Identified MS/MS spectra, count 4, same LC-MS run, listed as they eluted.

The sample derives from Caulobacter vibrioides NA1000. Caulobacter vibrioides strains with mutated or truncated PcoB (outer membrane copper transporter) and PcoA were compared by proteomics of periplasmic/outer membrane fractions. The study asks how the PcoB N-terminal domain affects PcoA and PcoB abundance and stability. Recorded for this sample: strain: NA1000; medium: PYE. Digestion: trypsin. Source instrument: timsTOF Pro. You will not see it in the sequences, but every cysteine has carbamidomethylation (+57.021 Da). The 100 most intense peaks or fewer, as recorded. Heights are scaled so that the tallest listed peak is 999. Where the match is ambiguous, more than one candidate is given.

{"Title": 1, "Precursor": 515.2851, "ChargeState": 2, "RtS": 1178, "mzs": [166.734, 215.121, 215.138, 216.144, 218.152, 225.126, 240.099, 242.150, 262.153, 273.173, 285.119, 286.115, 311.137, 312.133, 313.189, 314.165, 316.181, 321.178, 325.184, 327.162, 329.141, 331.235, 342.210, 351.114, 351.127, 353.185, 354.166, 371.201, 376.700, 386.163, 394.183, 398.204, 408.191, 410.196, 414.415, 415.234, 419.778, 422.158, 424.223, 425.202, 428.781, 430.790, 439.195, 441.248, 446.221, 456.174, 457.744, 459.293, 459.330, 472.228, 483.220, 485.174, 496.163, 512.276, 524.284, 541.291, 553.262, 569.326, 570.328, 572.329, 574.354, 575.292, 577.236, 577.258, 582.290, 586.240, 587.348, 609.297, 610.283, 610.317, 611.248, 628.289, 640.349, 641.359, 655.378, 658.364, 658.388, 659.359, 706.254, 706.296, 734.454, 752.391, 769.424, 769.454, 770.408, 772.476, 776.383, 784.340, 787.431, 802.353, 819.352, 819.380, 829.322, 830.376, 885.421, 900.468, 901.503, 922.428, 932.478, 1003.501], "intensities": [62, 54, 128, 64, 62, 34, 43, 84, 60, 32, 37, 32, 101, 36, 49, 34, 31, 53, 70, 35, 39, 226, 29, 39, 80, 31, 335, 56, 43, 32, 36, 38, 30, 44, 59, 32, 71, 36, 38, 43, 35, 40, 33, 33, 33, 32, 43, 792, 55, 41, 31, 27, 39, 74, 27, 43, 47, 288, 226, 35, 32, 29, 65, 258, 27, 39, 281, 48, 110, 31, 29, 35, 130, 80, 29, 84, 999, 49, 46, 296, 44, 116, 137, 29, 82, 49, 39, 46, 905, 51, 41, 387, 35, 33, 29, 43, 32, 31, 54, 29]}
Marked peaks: 218.152 [y2] | 331.235 [y3] | 459.293 [y5] | 587.348 [y6] | 658.388 [y7] | 787.431 [y8] | 628.289 [b6] | 769.424 [y8-H2O] | 770.408 [y8-NH3] | 225.126 [b2-H2O] | 354.166 [b3-H2O] | 425.202 [b4-H2O] | 553.262 [b5-H2O] | 610.283 [b6-H2O] | 215.138 [a2] | 242.150 [internal-GAL] | 313.189 [internal-GALA]
Candidate peptides:
  ELEAQGALAK, probability 99%
Neutral mass: 1028.556 Da; Residues the ladder does not order: E1-L2, A9-K10

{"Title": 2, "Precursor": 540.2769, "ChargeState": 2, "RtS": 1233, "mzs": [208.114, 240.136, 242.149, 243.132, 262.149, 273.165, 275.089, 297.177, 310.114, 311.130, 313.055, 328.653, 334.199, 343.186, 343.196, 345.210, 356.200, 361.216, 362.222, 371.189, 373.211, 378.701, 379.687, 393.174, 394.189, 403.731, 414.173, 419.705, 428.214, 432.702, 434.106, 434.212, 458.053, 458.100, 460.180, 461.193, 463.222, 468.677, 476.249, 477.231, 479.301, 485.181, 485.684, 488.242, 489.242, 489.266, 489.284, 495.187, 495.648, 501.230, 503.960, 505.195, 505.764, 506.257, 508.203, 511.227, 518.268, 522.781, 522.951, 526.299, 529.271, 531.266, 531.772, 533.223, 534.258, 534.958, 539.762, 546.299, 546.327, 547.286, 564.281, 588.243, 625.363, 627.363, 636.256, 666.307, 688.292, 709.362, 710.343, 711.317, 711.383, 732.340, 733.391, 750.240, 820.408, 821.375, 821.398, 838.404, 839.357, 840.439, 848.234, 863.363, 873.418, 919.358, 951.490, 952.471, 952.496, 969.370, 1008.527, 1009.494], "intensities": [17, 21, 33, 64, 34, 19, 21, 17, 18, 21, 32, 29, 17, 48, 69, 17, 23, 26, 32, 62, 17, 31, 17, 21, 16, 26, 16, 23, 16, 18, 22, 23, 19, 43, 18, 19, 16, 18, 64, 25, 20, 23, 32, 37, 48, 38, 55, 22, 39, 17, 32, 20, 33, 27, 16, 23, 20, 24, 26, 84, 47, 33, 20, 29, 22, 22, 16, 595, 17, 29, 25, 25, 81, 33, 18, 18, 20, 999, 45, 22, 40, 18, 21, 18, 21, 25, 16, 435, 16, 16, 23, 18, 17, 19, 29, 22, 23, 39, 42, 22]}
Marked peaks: 262.149 [y2] | 361.216 [y3] | 489.284 [y4] | 546.299 [y5] | 709.362 [y6] | 838.404 [y7] | 419.705 [y7++] | 951.490 [y8] | 476.249 [y8++] | 1008.527 [y9] | 242.149 [b3] | 371.189 [b4] | 534.258 [b5] | 529.271 [y5-NH3] | 820.408 [y7-H2O] | 821.375 [y7-NH3] | 343.196 [a4] | 506.257 [a5] | 531.266 [precursor-H2O++] | 243.132 [internal-LE] | 463.222 [internal-GLEY] | 531.772 [precursor-H2O++ iso1] | 952.496 [y8 iso1]
Candidate peptides:
  AGLEYGQVSR, probability 99%
Neutral mass: 1078.539 Da; Residues the ladder does not order: S9-R10

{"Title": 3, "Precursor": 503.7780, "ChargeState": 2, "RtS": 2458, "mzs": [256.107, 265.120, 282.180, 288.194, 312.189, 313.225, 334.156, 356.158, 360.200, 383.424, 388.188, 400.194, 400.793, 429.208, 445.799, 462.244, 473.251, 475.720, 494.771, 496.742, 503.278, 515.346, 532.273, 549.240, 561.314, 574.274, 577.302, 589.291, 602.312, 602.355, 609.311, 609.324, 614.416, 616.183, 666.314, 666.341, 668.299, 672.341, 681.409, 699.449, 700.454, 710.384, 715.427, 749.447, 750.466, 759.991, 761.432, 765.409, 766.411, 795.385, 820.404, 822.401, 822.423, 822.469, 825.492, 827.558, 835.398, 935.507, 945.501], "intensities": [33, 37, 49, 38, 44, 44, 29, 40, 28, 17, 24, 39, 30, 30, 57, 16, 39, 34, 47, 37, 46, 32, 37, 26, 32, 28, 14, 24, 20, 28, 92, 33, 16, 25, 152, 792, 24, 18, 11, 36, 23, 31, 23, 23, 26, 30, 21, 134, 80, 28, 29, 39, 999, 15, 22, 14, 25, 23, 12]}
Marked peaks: 462.244 [y3] | 609.311 [y4] | 666.341 [y5] | 765.409 [y6] | 822.423 [y7] | 935.507 [y8] | 494.771 [precursor-H2O++] | 334.156 [internal-FW] | 766.411 [y6 iso1]
Candidate peptides:
  ALGVGFWTR, probability 99%
Neutral mass: 1005.541 Da; Residues the ladder does not order: W7-R9

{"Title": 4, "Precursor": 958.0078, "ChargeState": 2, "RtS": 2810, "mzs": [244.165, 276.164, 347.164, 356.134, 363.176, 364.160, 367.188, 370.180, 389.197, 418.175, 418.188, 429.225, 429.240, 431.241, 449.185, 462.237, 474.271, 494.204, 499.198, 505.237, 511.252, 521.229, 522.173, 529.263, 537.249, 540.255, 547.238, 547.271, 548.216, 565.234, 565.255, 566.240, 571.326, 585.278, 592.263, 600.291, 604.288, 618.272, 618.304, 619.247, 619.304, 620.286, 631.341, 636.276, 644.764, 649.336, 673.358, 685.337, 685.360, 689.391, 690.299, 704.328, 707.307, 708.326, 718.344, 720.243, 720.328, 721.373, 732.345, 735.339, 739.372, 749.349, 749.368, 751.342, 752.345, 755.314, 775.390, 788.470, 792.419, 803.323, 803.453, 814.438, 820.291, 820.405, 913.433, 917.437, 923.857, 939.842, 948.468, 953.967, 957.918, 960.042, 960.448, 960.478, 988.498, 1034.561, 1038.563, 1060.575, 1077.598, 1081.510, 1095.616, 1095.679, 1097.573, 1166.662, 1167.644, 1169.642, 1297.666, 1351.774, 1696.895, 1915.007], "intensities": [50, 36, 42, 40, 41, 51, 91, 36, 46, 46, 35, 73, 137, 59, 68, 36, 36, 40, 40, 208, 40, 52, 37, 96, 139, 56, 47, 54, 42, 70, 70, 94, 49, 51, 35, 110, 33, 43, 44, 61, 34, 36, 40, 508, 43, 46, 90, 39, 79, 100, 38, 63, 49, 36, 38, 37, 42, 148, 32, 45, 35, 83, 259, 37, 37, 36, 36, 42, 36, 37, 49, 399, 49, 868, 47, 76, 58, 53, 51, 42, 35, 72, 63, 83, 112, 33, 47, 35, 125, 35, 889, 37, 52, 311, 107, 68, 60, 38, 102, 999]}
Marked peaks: 276.164 [y2] | 505.237 [y5] | 814.438 [y8] | 1095.616 [y11] | 1166.662 [y12] | 1696.895 [y17] | 347.164 [b3] | 494.204 [b4] | 565.234 [b5] | 636.276 [b6] | 749.368 [b7] | 820.405 [b8] | 917.437 [b9] | 988.498 [b10] | 1077.598 [y11-H2O] | 547.238 [b5-H2O] | 548.216 [b5-NH3] | 618.272 [b6-H2O] | 619.247 [b6-NH3] | 685.360 [b7-CH4SO] | 732.345 [b7-NH3] | 537.249 [a5] | 1915.007 [precursor] | 418.175 [internal-AQM[Oxidation]A]
Candidate peptides:
  FAQM[Oxidation]AALAPALPLVGGDTR, probability 99%
Neutral mass: 1914.001 Da; Residues the ladder does not order: F1-A2, P12-V14, G15-D17, T18-R19